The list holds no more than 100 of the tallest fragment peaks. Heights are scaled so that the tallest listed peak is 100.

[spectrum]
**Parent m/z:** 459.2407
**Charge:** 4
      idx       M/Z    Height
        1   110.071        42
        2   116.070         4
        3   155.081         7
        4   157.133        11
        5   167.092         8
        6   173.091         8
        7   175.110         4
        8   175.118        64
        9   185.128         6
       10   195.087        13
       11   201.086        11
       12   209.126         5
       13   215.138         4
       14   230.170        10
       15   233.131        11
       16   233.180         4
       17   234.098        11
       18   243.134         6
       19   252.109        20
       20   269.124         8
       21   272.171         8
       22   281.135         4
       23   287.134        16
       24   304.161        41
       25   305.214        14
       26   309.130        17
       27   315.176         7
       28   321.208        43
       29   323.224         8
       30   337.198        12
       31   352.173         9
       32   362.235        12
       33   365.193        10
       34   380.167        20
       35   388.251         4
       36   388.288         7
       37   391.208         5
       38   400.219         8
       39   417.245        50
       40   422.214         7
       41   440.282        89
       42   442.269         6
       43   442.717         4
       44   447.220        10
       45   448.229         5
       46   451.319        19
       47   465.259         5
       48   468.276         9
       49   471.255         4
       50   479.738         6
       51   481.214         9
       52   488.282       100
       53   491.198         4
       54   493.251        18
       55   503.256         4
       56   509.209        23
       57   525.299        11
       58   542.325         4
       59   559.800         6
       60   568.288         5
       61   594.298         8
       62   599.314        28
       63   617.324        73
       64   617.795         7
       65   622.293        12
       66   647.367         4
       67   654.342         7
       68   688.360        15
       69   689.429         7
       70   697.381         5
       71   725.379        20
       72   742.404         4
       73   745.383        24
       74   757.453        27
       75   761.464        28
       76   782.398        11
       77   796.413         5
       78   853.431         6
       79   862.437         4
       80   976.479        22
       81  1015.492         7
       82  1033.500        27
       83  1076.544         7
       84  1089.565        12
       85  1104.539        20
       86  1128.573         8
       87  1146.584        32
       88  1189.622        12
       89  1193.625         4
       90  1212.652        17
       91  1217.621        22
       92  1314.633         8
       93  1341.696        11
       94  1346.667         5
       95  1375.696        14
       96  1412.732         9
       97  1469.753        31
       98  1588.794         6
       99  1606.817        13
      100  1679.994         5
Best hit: [+304.2071]-VGGHAAEYGAEALER (likely); or [+304.2071]-IGGHGAEYGAEALER (long shot)
Measured neutral mass: 1832.934 Da
Labelled peaks under the best match: 110.071 -> immonium H, 175.118 -> y1, 209.126 -> y3++, 252.109 -> internal GGH, 287.134 -> y2-NH3, 304.161 -> y2, 305.214 -> intact tag, 400.219 -> y3-NH3, 417.245 -> y3, 471.255 -> y4-NH3, 488.282 -> y4, 599.314 -> y5-H2O, 617.324 -> y5, 688.360 -> y6, 745.383 -> y7, 1089.565 -> b8, 1128.573 -> b9-H2O, 1146.584 -> b9, 1189.622 -> a10, 1217.621 -> b10, 1346.667 -> b11

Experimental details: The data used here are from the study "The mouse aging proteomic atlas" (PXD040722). The sample was prepared from Mus musculus. Experimental condition: strain: C57BL/6J; genotype: wild type; mixed in run: ages 6, 15, 24 and 30 months. The enzyme used for digestion was trypsin. Source instrument: Orbitrap Fusion Lumos.